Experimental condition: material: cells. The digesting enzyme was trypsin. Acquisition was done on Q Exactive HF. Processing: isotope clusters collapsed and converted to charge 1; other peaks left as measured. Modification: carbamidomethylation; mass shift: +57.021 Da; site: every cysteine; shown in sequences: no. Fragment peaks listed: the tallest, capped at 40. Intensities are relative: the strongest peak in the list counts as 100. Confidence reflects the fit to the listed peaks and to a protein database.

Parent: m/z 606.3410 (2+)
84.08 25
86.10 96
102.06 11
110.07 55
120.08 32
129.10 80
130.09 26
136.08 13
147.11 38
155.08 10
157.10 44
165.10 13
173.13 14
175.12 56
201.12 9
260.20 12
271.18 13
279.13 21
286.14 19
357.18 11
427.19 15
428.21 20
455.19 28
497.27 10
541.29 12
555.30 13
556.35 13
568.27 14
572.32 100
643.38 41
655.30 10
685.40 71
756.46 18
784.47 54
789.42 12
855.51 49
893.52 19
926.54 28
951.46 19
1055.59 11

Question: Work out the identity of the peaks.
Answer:
175.12: y1 +R
572.32: y5
685.40: y6 +L
784.47: y7 +V
855.51: y8 +A
926.54: y9 +A
1055.59: y10 +E
157.10: b2 +GV
286.14: b3 +E
357.18: b4 +A
428.21: b5 +A
555.30: y5-NH3
129.10: a2
86.10: imm L/I
102.06: imm E

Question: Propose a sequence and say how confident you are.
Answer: GVEAAVLPTAQR
Probability: 99%

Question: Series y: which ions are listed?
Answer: y1, y5, y6, y7, y8, y9 and y10.

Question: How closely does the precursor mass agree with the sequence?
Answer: That is an error of +0.4 ppm, since the calculated m/z is 606.3408.